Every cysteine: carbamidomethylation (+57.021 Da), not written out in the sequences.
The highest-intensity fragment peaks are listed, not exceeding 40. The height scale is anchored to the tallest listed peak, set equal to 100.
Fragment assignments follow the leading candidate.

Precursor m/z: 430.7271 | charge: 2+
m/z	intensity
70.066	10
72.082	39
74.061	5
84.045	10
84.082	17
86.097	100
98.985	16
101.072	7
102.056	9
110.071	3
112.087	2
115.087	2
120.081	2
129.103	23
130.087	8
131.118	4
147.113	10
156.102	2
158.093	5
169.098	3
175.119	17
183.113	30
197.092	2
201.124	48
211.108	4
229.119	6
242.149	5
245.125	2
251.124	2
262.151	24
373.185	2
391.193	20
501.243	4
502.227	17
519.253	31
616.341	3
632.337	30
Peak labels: 72.08 -> imm(V), 84.05 -> imm(E-H2O), 86.10 -> imm(L/I), 101.07 -> imm(Q), 102.06 -> a1, 112.09 -> imm(R-NH3), 158.09 -> y1-NH3, 175.12 -> y1, 201.12 -> a2, 211.11 -> b2-H2O, 229.12 -> b2, 242.15 -> internal-LQ, 245.13 -> y2-NH3, 251.12 -> y4-H2O²⁺, 262.15 -> y2, 373.19 -> y3-H2O, 391.19 -> y3, 501.24 -> y4-H2O, 502.23 -> y4-NH3, 519.25 -> y4, 632.34 -> y5
Top candidate: EVLQESR - 0.99
Chemical formula: C35H61N11O14
Theoretical neutral mass: 859.4399 Da
Explained intensity: 73%
Bond coverage: 5 of 6
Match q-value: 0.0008
Protein match: Endoplasmin homolog (LMXM_08_29_0760, E9AM02)
Location: 406-412
Taxon: Leishmania mexicana
Residues the ladder does not order: E1-V2

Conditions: Organism(s): Leishmania mexicana MHOM/GT/2001/U1103. Experimental condition: run type: fraction series; time: promastigote stage; material: deflagellated cell bodies; extract: detergent-soluble (1% octylglucoside supernatant); fraction: gel slice 3. Digestion: trypsin. MS/MS acquired on Q Exactive.